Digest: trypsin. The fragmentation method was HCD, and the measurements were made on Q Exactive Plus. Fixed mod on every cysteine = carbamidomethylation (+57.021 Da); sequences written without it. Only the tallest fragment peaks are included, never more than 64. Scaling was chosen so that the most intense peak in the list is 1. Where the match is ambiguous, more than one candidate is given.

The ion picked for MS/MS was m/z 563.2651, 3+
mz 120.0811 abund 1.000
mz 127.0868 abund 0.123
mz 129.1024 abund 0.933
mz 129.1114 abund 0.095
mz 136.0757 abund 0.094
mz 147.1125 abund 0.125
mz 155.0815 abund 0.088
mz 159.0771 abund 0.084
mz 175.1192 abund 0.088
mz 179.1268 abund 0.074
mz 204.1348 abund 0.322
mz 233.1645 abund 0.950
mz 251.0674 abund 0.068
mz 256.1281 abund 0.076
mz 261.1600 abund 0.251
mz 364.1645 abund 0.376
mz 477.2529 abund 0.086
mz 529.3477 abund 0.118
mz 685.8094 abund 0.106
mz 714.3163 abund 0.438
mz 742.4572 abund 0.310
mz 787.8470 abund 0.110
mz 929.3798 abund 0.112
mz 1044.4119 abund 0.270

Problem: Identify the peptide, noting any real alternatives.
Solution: IFGPTKDYECLCGK 99%

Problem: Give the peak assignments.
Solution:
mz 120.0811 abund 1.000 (F immonium)
mz 127.0868 abund 0.123 (internal GP-CO)
mz 129.1024 abund 0.933 (y1-H2O)
mz 129.1114 abund 0.095 (?)
mz 136.0757 abund 0.094 (Y immonium)
mz 147.1125 abund 0.125 (y1)
mz 155.0815 abund 0.088 (internal GP)
mz 159.0771 abund 0.084 (?)
mz 175.1192 abund 0.088 (?)
mz 179.1268 abund 0.074 (?)
mz 204.1348 abund 0.322 (y2)
mz 233.1645 abund 0.950 (a2)
mz 251.0674 abund 0.068 (?)
mz 256.1281 abund 0.076 (internal GPT)
mz 261.1600 abund 0.251 (b2)
mz 364.1645 abund 0.376 (y3)
mz 477.2529 abund 0.086 (y4)
mz 529.3477 abund 0.118 (?)
mz 685.8094 abund 0.106 (y11++)
mz 714.3163 abund 0.438 (y12++)
mz 742.4572 abund 0.310 (?)
mz 787.8470 abund 0.110 (y13++)
mz 929.3798 abund 0.112 (y7)
mz 1044.4119 abund 0.270 (y8)